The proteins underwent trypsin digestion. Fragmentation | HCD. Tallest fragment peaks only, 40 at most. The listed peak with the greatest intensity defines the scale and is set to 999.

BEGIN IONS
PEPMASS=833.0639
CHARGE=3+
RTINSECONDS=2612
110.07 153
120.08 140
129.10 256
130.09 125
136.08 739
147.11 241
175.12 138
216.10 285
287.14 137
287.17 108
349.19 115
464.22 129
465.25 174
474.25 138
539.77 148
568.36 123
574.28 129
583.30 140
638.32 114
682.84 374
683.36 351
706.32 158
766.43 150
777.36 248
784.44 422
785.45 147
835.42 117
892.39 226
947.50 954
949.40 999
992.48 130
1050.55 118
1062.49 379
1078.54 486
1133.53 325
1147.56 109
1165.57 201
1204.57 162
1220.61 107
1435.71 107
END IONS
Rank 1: RVQLADTYMSQAALGDANQDAMK
How sure: secure, 99%
Modified residues: none
Molecular formula: C103H169N31O37S2
Calculated monoisotopic mass: 2496.1737 Da
Intensity explained: 84%
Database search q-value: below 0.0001
Order not shown by the fragments: R1-A5, D6-T7, N18-Q19, A21-M22
Ion assignments:
- y1-H2O, 129.10
- y1-NH3, 130.09
- Imm-Y, 136.08
- y1, 147.11
- int(SQ), 216.10
- int(SQA), 287.14
- y3, 349.19
- y4, 464.22
- b8-H2O^2, 465.25
- b8^2, 474.25
- b9^2, 539.77
- b5, 568.36
- b10-H2O^2, 574.28
- b11-H2O^2, 638.32
- b12^2, 682.84
- y6, 706.32
- b7-H2O, 766.43
- y7, 777.36
- b7, 784.44
- y8, 892.39
- b8, 947.50
- y9, 949.40
- a9, 1050.55
- y10, 1062.49
- b9, 1078.54
- y11, 1133.53
- b10-H2O, 1147.56
- b10, 1165.57
- y12, 1204.57
- b13, 1435.71